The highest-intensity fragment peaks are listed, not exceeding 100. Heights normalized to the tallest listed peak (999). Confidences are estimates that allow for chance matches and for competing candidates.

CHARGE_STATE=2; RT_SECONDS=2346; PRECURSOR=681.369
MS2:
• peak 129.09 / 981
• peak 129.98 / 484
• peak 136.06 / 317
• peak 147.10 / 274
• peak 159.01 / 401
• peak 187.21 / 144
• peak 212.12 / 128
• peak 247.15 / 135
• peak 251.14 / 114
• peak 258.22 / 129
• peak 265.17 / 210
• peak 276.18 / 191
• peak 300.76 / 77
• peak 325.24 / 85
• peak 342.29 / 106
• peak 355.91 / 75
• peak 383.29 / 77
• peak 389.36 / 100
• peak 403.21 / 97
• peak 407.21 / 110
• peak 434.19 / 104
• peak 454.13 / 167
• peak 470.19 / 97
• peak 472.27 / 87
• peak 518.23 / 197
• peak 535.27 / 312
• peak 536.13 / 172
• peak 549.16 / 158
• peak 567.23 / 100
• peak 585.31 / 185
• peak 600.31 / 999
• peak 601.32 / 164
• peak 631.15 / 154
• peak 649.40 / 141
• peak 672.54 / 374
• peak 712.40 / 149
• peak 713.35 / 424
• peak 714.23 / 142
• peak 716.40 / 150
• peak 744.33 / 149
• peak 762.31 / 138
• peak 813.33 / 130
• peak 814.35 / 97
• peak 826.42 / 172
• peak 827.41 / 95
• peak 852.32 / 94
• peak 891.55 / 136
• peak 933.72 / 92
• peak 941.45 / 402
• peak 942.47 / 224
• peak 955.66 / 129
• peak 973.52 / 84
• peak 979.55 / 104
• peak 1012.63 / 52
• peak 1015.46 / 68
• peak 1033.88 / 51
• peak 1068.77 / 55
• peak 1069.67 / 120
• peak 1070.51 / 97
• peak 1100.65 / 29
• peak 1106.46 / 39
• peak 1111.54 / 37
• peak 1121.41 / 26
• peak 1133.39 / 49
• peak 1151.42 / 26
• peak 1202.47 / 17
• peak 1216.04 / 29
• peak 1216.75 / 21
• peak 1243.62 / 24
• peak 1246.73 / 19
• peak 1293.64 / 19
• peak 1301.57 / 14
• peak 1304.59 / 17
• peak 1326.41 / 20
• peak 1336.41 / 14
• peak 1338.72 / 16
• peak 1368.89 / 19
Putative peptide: EYKDIIPNIEK
Confidence: 99%
PTMs: none
Elemental formula: C62H100N14O20
Share of listed intensity explained: 59%
Cleavages seen: 8 of 10
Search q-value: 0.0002
Species: Mus musculus
Peak labels: 129.09 (y1-H2O), 136.06 (Imm-Y), 147.10 (y1), 265.17 (a2), 276.18 (y2), 300.76 (y5 2+), 325.24 (b5 2+), 403.21 (b3-H2O), 518.23 (b4-H2O), 535.27 (y9 2+), 536.13 (b4), 600.31 (y5), 601.32 (y5 13C), 631.15 (b5-H2O), 649.40 (b5), 672.54 (parent-H2O 2+), 713.35 (y6), 714.23 (y6 13C), 744.33 (b6-H2O), 762.31 (b6), 826.42 (y7), 827.41 (y7 13C), 941.45 (y8), 942.47 (y8 13C), 973.52 (b8), 1069.67 (y9), 1070.51 (y9 13C)

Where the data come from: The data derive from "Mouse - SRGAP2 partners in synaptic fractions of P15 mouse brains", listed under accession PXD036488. The sample originates from Mus musculus. Recorded for this sample: strain: Swiss; material: brain synaptic membrane fraction; time: postnatal day 15; extract: co-immunoprecipitation, on-bead tryptic digest. The proteins underwent trypsin digestion. Which instrument and fragmentation? Orbitrap Fusion and HCD. MS2 resolution: low (0.5 m/z tolerance).